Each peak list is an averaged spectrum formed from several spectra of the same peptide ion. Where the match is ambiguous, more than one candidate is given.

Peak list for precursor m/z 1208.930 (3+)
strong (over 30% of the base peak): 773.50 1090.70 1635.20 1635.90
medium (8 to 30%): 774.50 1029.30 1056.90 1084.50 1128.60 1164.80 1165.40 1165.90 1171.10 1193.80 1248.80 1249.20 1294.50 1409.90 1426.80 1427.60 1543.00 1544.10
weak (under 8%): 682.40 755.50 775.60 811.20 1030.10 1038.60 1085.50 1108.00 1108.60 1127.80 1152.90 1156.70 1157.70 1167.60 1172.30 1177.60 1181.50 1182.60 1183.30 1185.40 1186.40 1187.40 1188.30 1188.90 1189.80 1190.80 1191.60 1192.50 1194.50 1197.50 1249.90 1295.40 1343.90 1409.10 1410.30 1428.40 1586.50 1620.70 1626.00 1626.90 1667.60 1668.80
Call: DQIPSPGLMVFPKPPTALDYTYSMSDPHTYKK
Conf.: high, 90%
Alternative assignments: none close
Chemical formula: C166H250N38O49S2
Share of listed intensity explained: 48%
Bond coverage: 11 of 31
Source protein: Sodium/potassium-transporting ATPase subunit beta-3 (Atp1b3, Q63377)
Order not fixed by the main ion series: D1-I3, P6-L8, F11-K13, P14-D19, Y20-Y22, S23-D26, P27-H28, T29-K32
Assignments: 773.50 y6, 1193.80 y10, 1620.70 y13, 1108.00 y19^2, 1294.50 y22^2, 1343.90 y23^2, 1409.10 y24^2, 1543.00 y27^2, 1586.50 y28^2, 1635.20 y29^2, 1090.70 y29^3, 1038.60 b10, 1426.80 b26^2, 1544.10 b28^2, 755.50 y6-H2O, 1164.80 y31-H2O^3, 1167.60 b11-H2O, 1084.50 b20^2 or y29-H2O^3, 774.50 y6+i

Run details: Species sampled: Rattus norvegicus. The spectra were recorded with CID fragmentation. Low-resolution MS/MS; allow 0.5 m/z on fragment masses.